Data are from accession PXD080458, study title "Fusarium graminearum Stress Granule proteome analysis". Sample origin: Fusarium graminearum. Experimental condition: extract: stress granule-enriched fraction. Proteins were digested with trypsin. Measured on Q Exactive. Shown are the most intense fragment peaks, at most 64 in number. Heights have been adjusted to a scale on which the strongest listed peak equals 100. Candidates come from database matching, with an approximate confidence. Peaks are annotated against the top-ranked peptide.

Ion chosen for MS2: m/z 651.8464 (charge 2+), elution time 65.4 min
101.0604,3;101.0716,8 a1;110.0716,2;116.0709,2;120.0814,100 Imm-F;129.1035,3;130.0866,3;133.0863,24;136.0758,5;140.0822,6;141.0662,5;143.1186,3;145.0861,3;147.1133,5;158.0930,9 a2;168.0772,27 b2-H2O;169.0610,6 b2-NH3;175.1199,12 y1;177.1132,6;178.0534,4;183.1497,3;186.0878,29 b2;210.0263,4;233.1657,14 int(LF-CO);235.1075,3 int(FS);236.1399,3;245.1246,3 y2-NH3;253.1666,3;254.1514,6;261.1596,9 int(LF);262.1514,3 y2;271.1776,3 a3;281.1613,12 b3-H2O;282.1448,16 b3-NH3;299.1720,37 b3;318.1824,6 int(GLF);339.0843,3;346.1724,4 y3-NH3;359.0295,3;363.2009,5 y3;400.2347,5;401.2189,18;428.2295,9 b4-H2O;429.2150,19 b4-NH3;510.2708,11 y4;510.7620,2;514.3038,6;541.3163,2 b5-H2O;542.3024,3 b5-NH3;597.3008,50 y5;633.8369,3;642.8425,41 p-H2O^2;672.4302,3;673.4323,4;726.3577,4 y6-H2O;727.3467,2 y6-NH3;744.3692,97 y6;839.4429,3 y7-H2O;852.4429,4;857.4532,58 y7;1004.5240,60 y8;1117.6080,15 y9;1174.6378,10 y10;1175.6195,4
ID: QGLFLFSFTSR (prob. 0.99)
Modified residues: none; Chemical formula: C62H91N15O16; Monoisotopic mass: 1301.6768 Da; Error: +1.1 ppm; Matched intensity: 82%; Backbone bonds with an ion: 10 of 10; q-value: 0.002; Taxon: Gibberella zeae; Order not fixed by the main ion series: none